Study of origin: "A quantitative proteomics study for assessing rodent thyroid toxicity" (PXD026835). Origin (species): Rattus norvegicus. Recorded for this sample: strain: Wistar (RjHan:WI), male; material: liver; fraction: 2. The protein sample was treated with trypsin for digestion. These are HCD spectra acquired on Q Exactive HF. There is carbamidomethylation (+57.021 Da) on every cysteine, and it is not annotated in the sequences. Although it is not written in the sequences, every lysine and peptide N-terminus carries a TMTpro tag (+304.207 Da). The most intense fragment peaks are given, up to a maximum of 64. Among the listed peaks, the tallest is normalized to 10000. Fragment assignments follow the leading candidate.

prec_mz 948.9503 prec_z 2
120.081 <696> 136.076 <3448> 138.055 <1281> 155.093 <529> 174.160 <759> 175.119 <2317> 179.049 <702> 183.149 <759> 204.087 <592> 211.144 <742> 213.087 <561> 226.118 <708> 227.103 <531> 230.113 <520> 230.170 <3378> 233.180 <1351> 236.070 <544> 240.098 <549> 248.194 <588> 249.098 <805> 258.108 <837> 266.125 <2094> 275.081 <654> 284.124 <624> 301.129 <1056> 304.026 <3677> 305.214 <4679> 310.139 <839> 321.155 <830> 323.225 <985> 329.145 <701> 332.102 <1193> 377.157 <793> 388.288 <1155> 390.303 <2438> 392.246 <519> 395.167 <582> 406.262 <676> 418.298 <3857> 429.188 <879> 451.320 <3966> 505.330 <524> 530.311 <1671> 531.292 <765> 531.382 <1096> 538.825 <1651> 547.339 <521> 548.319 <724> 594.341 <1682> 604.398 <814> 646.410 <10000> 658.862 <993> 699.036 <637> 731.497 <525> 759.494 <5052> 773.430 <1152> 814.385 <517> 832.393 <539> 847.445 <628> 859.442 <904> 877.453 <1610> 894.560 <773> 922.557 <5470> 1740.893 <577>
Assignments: y1 = 179.049, y2 = 236.070, b1 = 418.298, b2 = 531.382, b3 = 646.410, b4 = 759.494, b5 = 922.557, b6^2+ = 530.311, b7^2+ = 594.341, b8^2+ = 658.862, y3-H2O = 332.102, a1 = 390.303, a4 = 731.497, a5 = 894.560, internal QEA = 329.145, internal HQE-H2O = 377.157, internal HQE = 395.167, internal YHQ = 429.188, imm Y = 136.076, cleaved tag = 305.214
Best match: ILDIYHQEACNGC 99%
Theoretical neutral mass: 1895.8831 Da; Precursor mass error: +1.6 ppm; Matched intensity: 51%; Backbone bonds with an ion: 10 of 12; Protein: Carbamoyl-phosphate synthase [ammonia], mitochondrial (Cps1, P07756); Organism: Rattus norvegicus; Observed mass: 1895.886 Da; Termini: one end was not made by the enzyme; Residues the ladder does not order: A9-N11